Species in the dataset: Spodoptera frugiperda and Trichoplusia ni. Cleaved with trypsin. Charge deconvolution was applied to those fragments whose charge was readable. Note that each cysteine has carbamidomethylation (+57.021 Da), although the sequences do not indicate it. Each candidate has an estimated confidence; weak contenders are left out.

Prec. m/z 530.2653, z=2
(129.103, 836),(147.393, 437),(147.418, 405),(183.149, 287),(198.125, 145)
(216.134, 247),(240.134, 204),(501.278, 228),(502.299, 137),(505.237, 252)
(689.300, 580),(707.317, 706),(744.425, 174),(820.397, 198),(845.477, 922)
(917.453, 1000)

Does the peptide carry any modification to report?
Yes. Modification entry: oxidation on W5.

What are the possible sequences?
AAPLW[+15.9949]DSQR
Est. probability: 0.90

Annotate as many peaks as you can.
- 240.134: b3
- 505.237: y4
- 689.300: y5-H2O
- 707.317: y5
- 820.397: y6
- 917.453: y7

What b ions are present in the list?
b3.

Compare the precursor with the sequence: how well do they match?
The calculated m/z equals 530.2645; accordingly, the error equals +1.5 ppm.